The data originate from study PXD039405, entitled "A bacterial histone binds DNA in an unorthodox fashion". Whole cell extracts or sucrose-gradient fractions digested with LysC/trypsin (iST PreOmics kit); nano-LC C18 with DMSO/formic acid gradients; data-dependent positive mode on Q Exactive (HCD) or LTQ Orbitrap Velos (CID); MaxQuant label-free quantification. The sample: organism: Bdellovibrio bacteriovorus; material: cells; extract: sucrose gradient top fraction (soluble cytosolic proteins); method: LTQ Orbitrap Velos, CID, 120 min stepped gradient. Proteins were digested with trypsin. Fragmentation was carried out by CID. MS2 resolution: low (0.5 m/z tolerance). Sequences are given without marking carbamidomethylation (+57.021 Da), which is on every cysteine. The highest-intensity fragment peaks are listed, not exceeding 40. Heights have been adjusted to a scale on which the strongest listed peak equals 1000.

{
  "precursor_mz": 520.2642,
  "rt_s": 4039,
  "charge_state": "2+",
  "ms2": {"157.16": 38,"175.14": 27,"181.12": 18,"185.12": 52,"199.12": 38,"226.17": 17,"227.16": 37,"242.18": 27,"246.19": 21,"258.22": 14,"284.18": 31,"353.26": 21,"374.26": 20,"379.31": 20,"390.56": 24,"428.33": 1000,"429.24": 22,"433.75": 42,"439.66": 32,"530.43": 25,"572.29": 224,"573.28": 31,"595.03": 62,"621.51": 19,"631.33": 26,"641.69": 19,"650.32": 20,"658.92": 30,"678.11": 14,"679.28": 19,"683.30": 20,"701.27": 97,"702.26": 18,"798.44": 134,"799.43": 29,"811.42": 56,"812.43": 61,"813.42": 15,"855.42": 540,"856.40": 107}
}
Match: ALGPEYYAR [firm, 99%]
Modified residues: none
Calculated monoisotopic mass: 1038.5134 Da
Precursor error: +0.4 ppm
Cleavages seen: 7 of 8
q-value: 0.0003
Protein: histidine kinase (Bd1657, Q6MMH4)
Location: 54-62
Measured neutral mass: 1038.514 Da
Order taken from the database: A1-L2
Peak annotations: {"175.14": "y1", "185.12": "b2", "242.18": "b3", "246.19": "y2", "428.33": "y7++", "572.29": "y4", "573.28": "y4 13C", "631.33": "b6", "683.30": "y5-H2O", "701.27": "y5", "702.26": "y5 13C", "798.44": "y6", "799.43": "y6 13C", "855.42": "y7", "856.40": "y7 13C"}